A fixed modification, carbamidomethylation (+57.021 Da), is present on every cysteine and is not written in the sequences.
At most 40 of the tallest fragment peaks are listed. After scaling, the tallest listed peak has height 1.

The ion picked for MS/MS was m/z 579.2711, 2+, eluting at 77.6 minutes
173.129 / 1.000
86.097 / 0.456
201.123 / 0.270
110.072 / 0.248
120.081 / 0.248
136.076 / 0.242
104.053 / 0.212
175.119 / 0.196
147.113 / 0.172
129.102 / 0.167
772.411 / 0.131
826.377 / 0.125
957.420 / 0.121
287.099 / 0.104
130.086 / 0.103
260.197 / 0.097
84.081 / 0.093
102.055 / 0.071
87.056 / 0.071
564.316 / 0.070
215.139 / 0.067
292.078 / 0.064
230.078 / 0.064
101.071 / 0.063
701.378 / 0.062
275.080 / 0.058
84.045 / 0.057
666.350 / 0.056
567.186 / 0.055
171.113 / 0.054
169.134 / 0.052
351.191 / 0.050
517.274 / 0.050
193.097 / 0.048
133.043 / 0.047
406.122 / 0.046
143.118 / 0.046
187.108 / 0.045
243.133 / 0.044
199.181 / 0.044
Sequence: SLMCNYELK (99%)
Modified residues: only the fixed ones | Matched intensity: 70% | Backbone bonds with an ion: 5 of 8 | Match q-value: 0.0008 | Precursor neutral mass: 1156.528 Da
Peak identities: 84.045: imm(E-H2O) | 84.081: imm(K-NH3) | 86.097: imm(L/I) | 87.056: imm(N) | 102.055: imm(E) | 104.053: imm(M) | 129.102: y1-H2O | 130.086: y1-NH3 | 133.043: imm(C(cam)) | 136.076: imm(Y) | 147.113: y1 | 173.129: a2 | 201.123: b2 | 215.139: internal EL-CO | 243.133: internal EL | 260.197: y2 | 275.080: internal CN | 292.078: internal MC | 406.122: internal MCN | 567.186: internal CNYE | 666.350: y5 | 826.377: y6 | 957.420: y7

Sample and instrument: The study's record names Caenorhabditis elegans and Homo sapiens. Digestion was done with trypsin. Acquired on Q Exactive HF with HCD.